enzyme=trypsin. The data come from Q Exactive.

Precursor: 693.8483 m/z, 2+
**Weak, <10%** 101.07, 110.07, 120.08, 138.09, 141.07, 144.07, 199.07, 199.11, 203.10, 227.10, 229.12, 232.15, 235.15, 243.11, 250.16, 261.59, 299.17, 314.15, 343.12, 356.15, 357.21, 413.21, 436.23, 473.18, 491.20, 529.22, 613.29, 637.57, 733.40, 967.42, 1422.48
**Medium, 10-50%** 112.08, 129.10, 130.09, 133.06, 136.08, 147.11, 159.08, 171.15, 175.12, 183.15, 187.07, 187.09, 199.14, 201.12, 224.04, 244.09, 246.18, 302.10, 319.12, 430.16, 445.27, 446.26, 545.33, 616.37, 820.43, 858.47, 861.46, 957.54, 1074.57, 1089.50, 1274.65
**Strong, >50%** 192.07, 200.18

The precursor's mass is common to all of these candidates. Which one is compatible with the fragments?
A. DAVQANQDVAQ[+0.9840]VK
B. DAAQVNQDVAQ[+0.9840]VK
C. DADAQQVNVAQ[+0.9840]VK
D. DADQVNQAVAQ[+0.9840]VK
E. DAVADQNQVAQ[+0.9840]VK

D
Matched b and y ions by option: 5 for A, 5 for B, 6 for C, 11 for D and 5 for E.

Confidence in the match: highly likely, 95%
Matched peaks: [(101.07, "Q immonium"), (129.10, "y1-H2O"), (130.09, "y1-NH3"), (147.11, "y1"), (159.08, "a2"), (187.07, "b2"), (246.18, "y2"), (299.17, "QAV internal"), (302.10, "b3"), (314.15, "NQA internal"), (357.21, "y3-H2O"), (413.21, "VNQA internal"), (430.16, "b4"), (446.26, "y4"), (529.22, "b5"), (545.33, "y5"), (616.37, "y6"), (858.47, "y8"), (957.54, "y9")]